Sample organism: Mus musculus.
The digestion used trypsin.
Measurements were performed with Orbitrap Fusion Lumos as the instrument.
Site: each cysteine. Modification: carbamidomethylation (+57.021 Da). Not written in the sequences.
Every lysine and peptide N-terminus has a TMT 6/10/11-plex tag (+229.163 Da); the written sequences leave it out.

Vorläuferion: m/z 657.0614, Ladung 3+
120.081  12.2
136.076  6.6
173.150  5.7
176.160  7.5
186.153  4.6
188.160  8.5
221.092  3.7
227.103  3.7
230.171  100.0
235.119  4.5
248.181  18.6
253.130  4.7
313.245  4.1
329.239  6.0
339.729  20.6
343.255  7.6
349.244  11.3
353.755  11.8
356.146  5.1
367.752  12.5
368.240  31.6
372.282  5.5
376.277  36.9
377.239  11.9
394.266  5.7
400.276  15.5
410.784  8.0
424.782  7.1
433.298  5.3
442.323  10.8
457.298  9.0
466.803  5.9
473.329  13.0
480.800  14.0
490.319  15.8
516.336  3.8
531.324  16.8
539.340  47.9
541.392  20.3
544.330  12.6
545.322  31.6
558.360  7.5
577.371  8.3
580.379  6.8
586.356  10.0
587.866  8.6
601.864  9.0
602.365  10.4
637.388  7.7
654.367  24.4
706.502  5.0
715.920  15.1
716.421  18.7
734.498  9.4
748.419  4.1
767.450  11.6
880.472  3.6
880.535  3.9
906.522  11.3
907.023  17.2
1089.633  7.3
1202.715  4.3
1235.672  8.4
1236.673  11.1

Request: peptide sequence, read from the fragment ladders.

Precursor: m/z 657.0614; charge: 3+; neutral mass: 1968.162 Da.

From a start of water plus a proton (19.018), the y ions read from the C-terminal end:
y1 376.277: +357.259 = K(+229.16)
y2 539.340: +163.063 = Y
y3 654.367: +115.027 = D
y4 767.450: +113.083 = L/I
y5 880.535: +113.085 = L/I
y ion 1235.672: +355.137 = an unresolved gap
What is left from the last y ion to MH+: 733.50 = perhaps F + K(+229.16), after taking off the terminal +229.16 (order unknown)

For the b series, read from the N-terminus and start from a proton (1.007):
b1 377.239: +376.232 = F with the terminal +229.16
b2 734.498: +357.259 = K(+229.16)
b ion 1089.633: +355.135 = an unresolved gap
b ion 1202.715: +113.082 = L/I

That gives FK[355.135]LLDYK; these steps do not settle the rest. L stands for leucine or isoleucine, which have the same mass.

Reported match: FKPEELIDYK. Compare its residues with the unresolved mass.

The gap of 355.135 is PEE, calculated 355.138.
Calculated mass 1968.154 Da; observed 1968.162 Da.

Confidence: 0.99
Explained peaks:
Imm-F: 120.081
Imm-Y: 136.076
tag ion: 230.171
a1: 349.244
PEE internal: 356.146
b2(2+): 367.752
y1: 376.277
b1: 377.239
b4(2+): 480.800
y2: 539.340
b5(2+): 545.322
b6(2+): 601.864
b6(2+) M+1: 602.365
y3: 654.367
a2: 706.502
b8(2+): 715.920
b8(2+) M+1: 716.421
b2: 734.498
y4: 767.450
y5: 880.535
b5: 1089.633
b6: 1202.715
y8: 1235.672
y8 M+1: 1236.673